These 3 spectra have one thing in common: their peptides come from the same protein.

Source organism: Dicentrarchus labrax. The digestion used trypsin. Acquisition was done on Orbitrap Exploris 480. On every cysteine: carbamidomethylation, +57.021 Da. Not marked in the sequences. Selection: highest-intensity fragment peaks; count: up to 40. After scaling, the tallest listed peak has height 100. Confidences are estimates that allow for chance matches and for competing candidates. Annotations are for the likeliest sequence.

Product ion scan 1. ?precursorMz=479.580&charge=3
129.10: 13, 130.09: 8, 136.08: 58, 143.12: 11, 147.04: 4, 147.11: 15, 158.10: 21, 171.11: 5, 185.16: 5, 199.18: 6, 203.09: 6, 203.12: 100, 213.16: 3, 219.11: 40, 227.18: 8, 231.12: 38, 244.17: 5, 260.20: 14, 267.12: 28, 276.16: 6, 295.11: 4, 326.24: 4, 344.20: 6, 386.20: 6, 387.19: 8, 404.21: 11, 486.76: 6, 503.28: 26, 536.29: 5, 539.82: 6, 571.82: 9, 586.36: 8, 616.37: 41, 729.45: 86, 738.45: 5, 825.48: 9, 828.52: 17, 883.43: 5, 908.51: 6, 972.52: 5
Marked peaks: 147.11 [y1 +K], 260.20 [y2 +L], 738.45 [y6], 825.48 [y7 +S], 972.52 [y8 +M[Oxidation]], 486.76 [y8(2+)], 536.29 [y9(2+) +V], 571.82 [y10(2+) +A], 295.11 [b2 +YM], 129.10 [y1-H2O], 130.09 [y1-NH3], 908.51 [y8-CH4SO], 539.82 [y10-CH4SO(2+)], 267.12 [a2], 136.08 [Y immonium]
Suggested sequence: YMAVM[Oxidation]SHVIELK
Estimated probability: 99%
Likely also present: MVILVQEK (2+), giving 231.12 [b2], 276.16 [y2], 344.20 [b3], 404.21 [y3], 503.28 [y4], 616.37 [y5], 729.45 [y6], 828.52 [y7]

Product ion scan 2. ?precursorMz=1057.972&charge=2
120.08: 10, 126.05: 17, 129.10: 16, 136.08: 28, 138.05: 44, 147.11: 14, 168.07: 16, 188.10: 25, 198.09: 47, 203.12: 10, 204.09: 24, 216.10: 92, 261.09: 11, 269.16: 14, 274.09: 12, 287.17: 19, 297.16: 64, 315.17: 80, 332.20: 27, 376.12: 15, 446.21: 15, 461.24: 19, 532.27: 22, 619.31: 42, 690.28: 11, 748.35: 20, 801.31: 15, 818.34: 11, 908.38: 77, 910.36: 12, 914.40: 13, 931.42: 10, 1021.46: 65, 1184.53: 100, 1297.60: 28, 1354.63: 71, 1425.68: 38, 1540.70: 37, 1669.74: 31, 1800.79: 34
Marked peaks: 147.11 [y1 +K], 332.20 [y3 +GQ], 461.24 [y4 +E], 532.27 [y5 +A], 619.31 [y6 +S], 748.35 [y7 +E], 908.38 [y8 +C], 1021.46 [y9 +I], 1184.53 [y10 +Y], 1297.60 [y11 +L], 1354.63 [y12 +G], 1425.68 [y13 +A], 1540.70 [y14 +D], 1669.74 [y15 +E], 1800.79 [y16 +M], 216.10 [b2 +NT], 315.17 [b3 +V], 446.21 [b4 +M], 690.28 [b6 +ED], 818.34 [b8 +AG], 931.42 [b9 +L], 129.10 [y1-H2O], 198.09 [b2-H2O], 297.16 [b3-H2O], 801.31 [b8-NH3], 914.40 [b9-NH3], 188.10 [a2], 287.17 [a3], 261.09 [int(ME)], 376.12 [int(MED)], 136.08 [Y immonium]
Suggested sequence: NTVMEDAGLYICESAEGQK
Estimated probability: 99%

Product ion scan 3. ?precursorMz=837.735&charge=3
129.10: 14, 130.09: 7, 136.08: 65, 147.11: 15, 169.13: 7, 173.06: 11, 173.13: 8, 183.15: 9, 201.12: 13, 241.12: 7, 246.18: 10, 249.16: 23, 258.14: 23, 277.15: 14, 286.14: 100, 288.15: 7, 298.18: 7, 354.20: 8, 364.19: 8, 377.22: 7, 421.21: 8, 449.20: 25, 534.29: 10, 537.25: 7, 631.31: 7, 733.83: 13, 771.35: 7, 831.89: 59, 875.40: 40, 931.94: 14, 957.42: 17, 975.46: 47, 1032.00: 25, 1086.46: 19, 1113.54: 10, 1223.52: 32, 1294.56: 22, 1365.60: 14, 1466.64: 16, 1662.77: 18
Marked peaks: 147.11 [y1 +K], 246.18 [y2 +V], 377.22 [y3 +M], 537.25 [y4 +C], 771.35 [y6 +YA], 957.42 [y8 +GE], 1086.46 [y9 +E], 1223.52 [y10 +H], 1294.56 [y11 +A], 1365.60 [y12 +A], 1466.64 [y13 +T], 733.83 [y13(2+)], 1662.77 [y15 +PV], 831.89 [y15(2+)], 875.40 [y16(2+) +S], 931.94 [y17(2+) +L], 975.46 [y18(2+) +S], 1032.00 [y19(2+) +L], 1113.54 [y20(2+) +Y], 173.06 [b2 +DG], 286.14 [b3 +L], 449.20 [b4 +Y], 129.10 [y1-H2O], 130.09 [y1-NH3], 631.31 [b6-H2O], 258.14 [a3], 421.21 [a4], 173.13 [int(LS-CO)], 201.12 [int(LS)], 249.16 [int(LY-CO)], 277.15 [int(LY)], 288.15 [int(SLS)], 298.18 [int(LSP)], 364.19 [int(YLS)], 136.08 [Y immonium]
Suggested sequence: DGLYLSLSPVTAAHEGEYACMVK
Estimated probability: 99%

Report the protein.
Serpin peptidase inhibitor, clade G (C1 inhibitor), member 1 (serping1, A0A8C4IUI1).

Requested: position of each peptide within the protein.
DGLYLSLSPVTAAHEGEYACMVK (69-91), NTVMEDAGLYICESAEGQK (180-198), YMAVMSHVIELK (429-440).

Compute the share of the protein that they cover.
Coverage = 54/598 residues = 9%.